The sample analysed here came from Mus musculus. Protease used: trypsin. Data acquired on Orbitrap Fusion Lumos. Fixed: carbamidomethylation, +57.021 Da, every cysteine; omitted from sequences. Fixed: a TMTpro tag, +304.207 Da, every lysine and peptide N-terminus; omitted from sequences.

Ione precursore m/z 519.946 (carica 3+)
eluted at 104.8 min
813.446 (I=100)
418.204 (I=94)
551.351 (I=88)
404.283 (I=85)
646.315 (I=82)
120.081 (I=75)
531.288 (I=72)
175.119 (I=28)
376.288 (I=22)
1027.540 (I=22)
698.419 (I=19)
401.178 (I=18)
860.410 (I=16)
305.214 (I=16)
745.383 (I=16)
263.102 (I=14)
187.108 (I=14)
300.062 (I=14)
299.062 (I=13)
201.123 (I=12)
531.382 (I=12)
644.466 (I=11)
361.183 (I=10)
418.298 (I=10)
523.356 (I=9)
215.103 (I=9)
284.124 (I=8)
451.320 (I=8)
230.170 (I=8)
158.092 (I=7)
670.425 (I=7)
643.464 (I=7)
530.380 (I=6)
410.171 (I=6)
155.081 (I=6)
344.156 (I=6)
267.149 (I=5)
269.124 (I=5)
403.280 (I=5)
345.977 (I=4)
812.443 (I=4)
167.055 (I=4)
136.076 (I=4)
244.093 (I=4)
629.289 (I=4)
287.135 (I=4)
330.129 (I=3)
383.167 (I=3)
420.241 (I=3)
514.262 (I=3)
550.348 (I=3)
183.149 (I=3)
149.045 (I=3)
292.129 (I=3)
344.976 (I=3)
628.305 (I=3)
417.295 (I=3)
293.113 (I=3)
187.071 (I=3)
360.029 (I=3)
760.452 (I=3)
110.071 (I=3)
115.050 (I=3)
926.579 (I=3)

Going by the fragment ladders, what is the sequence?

Taking the precursor at m/z 519.946 with its charge of 3+, we get a neutral mass of 1556.816 Da.

From the C-terminus, the y series, with water plus one proton (19.018) as its origin:
y1 175.119: +156.101 = R
y(n) 361.183: +186.064 = a gap that fits W, or A + D, or E + G (order open)
y(n) 418.204: +57.021 = G
y(n) 531.288: +113.084 = L/I
y(n) 646.315: +115.027 = D
y(n) 745.383: +99.068 = V
y(n) 860.410: +115.027 = D
Between the last y ion and the whole peptide (MH+): 697.41 = residues left unassigned

We read the b series from the N-terminus, starting from a proton (1.007):
b1 404.283: +403.276 = V with the terminal +304.21
b2 551.351: +147.068 = F
b3 698.419: +147.068 = F
b4 813.446: +115.027 = D
b6 1027.540: +214.094 = a gap that fits D + V (order open)

That gives VFFDVDLG{186.064}R; these steps do not settle the rest. L = Leu or Ile.

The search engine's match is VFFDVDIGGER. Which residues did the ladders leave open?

Gap 186.064 -> GE (186.064)
The peptide's calculated mass is 1556.816 Da.

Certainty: very strong, 99%
Fragment ions: b4 at 813.446 | y4 at 418.204 | b2 at 551.351 | b1 at 404.283 | y6 at 646.315 | imm(F) at 120.081 | y5 at 531.288 | y1 at 175.119 | a1 at 376.288 | b6 at 1027.540 | b3 at 698.419 | y4-NH3 at 401.178 | y8 at 860.410 | intact tag at 305.214 | y7 at 745.383 | FD internal at 263.102 | DV-CO internal at 187.108 | y3 at 361.183 | a2 at 523.356 | DV internal at 215.103 | y1-NH3 at 158.092 | a3 at 670.425 | FFD internal at 410.171 | y3-NH3 at 344.156 | GGE internal at 244.093 | y6-NH3 at 629.289 | y2-NH3 at 287.135 | DVD internal at 330.129 | y6-H2O at 628.305 | GE internal at 187.071 | GG internal at 115.050